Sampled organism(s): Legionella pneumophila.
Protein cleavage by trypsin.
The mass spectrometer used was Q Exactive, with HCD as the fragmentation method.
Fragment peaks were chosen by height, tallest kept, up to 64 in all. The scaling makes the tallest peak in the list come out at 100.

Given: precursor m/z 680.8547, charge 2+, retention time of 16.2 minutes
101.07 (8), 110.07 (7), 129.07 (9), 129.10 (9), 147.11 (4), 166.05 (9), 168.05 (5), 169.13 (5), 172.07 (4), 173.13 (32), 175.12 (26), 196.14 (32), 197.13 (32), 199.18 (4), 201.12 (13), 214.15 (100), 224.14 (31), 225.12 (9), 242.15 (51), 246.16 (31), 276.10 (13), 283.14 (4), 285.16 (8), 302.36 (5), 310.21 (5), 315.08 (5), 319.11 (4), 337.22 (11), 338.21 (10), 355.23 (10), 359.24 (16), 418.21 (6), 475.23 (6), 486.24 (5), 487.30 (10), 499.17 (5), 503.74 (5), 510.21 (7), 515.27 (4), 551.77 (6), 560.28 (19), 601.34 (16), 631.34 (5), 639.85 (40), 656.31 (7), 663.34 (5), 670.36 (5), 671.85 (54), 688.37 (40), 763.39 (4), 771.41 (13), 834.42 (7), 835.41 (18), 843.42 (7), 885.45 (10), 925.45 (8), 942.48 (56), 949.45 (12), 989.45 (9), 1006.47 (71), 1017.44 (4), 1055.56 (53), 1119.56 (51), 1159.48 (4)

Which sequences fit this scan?
QIIGNM(ox)SNQIAR
Estimated confidence: 99%

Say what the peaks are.
* 175.12 = y1
* 246.16 = y2
* 359.24 = y3
* 487.30 = y4
* 601.34 = y5
* 688.37 = y6
* 835.41 = y7
* 418.21 = y7++
* 949.45 = y8
* 475.23 = y8++
* 1006.47 = y9
* 503.74 = y9++
* 1119.56 = y10
* 560.28 = y10++
* 242.15 = b2
* 355.23 = b3
* 670.36 = y6-H2O
* 771.41 = y7-CH4SO
* 885.45 = y8-CH4SO
* 942.48 = y9-CH4SO
* 989.45 = y9-NH3
* 1055.56 = y10-CH4SO
* 551.77 = y10-NH3++
* 224.14 = b2-H2O
* 225.12 = b2-NH3
* 337.22 = b3-H2O
* 338.21 = b3-NH3
* 656.31 = b6-NH3
* 101.07 = a1
* 214.15 = a2
* 671.85 = prec-H2O++
* 172.07 = internal GN
* 285.16 = internal IGN
* 319.11 = internal GNM(ox)

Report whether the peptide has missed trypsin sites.
No, none.

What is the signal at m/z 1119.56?
That peak, m/z 1119.56, is y10: the last 10 residues (IGNMSNQIAR), charge 1+.

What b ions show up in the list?
b2 and b3.